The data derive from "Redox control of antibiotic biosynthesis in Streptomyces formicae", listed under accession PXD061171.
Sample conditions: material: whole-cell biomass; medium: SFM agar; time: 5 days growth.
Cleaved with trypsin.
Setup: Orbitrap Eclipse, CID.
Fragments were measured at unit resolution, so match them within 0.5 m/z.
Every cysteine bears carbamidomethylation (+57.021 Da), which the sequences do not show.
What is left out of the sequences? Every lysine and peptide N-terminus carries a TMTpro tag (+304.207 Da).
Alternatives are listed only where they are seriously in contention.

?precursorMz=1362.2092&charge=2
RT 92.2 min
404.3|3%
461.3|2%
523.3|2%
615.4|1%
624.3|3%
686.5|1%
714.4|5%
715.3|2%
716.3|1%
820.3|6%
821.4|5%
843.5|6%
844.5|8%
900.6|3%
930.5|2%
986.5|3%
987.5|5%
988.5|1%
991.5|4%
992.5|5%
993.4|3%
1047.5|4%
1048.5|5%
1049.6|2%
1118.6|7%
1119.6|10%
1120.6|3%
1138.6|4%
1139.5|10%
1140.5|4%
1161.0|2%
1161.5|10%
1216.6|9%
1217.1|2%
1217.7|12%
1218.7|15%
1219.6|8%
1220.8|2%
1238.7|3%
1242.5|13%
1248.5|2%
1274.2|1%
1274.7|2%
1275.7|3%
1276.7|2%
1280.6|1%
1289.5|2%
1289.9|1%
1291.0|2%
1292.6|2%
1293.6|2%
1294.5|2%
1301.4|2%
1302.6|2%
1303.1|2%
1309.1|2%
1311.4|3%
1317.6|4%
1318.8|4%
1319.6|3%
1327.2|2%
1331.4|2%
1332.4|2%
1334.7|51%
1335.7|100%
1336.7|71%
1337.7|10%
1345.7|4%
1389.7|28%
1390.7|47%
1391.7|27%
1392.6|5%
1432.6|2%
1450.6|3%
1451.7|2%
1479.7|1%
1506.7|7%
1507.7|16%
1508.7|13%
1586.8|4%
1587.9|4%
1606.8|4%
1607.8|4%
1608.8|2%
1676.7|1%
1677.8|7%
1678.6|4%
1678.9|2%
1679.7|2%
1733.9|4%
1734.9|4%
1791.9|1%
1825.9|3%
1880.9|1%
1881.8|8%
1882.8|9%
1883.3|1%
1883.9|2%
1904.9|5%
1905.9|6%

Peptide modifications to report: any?
No, none.

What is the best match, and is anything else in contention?
1. VGPGVEGFAVGDPVFGNPVTGGYAR [confident]

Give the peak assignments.
404.3 b1, 461.3 b2, 615.4 b4, 624.3 y6, 714.4 b5, 715.3 b5 13C, 820.3 y8, 843.5 b6, 900.6 b7, 991.5 y10, 1047.5 b8, 1118.6 b9, 1138.6 y11, 1217.7 b10, 1274.7 b11, 1317.6 y13-17, 1318.8 y13-17 13C, 1334.7 y13, 1389.7 b12, 1506.7 y15

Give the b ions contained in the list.
b1, b2, b4, b5, b6, b7, b8, b9, b10, b11 and b12.